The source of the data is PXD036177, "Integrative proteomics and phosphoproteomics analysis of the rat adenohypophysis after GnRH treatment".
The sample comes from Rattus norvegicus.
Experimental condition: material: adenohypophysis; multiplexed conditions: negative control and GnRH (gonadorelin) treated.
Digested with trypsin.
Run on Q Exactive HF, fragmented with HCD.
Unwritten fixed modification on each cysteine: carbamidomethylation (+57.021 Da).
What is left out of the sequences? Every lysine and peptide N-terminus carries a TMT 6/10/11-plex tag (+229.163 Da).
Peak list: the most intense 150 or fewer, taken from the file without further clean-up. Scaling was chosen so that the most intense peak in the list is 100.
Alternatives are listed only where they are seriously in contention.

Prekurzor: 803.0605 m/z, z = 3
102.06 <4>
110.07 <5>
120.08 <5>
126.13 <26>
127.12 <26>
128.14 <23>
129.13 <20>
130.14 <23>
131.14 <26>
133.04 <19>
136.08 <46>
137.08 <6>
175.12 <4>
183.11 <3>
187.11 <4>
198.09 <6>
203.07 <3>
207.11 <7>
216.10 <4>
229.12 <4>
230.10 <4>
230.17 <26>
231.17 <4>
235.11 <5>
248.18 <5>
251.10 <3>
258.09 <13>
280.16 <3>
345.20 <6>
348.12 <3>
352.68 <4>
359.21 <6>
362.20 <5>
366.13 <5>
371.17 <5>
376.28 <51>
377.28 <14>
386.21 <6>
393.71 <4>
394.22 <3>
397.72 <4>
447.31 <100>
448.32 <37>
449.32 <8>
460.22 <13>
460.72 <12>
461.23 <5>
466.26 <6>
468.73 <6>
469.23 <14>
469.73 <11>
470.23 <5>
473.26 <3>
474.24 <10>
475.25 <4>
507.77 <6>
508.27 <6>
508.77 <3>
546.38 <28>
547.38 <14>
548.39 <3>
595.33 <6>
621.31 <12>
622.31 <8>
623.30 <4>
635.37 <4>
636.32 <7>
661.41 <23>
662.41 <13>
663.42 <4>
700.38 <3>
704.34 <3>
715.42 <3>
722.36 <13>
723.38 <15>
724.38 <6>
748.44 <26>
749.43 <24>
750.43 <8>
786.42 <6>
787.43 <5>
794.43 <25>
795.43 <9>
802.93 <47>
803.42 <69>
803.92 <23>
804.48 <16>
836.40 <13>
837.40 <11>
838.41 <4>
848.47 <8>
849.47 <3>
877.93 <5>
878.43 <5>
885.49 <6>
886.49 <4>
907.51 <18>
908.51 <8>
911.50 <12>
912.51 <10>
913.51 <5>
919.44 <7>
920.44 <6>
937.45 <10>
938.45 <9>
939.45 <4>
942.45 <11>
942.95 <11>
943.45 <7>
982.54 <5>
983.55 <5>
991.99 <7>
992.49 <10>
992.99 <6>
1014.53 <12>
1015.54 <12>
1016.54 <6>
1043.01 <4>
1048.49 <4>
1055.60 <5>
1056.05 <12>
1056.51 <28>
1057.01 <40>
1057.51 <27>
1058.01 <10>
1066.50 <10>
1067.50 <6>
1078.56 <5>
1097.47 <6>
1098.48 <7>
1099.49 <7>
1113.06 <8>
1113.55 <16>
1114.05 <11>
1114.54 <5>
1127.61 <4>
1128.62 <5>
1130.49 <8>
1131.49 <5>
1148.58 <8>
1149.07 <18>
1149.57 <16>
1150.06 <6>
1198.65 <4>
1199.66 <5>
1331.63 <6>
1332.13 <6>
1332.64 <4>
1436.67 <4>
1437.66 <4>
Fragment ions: [(175.12, "y1"), (386.21, "y3"), (636.32, "y5"), (1130.49, "y9"), (595.33, "b3"), (794.43, "b5"), (907.51, "b6"), (1066.50, "y9-CH4SO"), (1436.67, "y12-CH4SO"), (133.04, "imm(C(cam))"), (136.08, "imm(Y)"), (230.17, "intact tag"), (126.13, "reporter ion"), (127.12, "reporter ion"), (128.14, "reporter ion"), (129.13, "reporter ion"), (130.14, "reporter ion"), (131.14, "reporter ion"), (137.08, "imm(Y) 13C"), (231.17, "intact tag 13C"), (795.43, "b5 13C"), (908.51, "b6 13C"), (1067.50, "y9-CH4SO 13C"), (1131.49, "y9 13C")]
Plausible peptides:
1) TTYQALPCLPSM(+15.99)YSYPNR | 90%
PTMs: oxidation on M12 | Molecular formula: C104[13C]4H164N25[15N]O32S2 | Explained intensity: 22% | Backbone bonds with an ion: 7 of 17 | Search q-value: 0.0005 | Organism: Rattus norvegicus | Neutral mass: 2406.160 Da
Probably mixed in: DEFTNTCPSDKEVEIAYSDVAK, charge 4, m/z 802.16; its peaks: y1 376.28, y2 447.31, b2 474.24, y3 546.38, b3 621.31, y4 661.41, b4 722.36, y5 748.44, b5 836.40, y6 911.50, b6 937.45, y7 982.54, b7 1097.47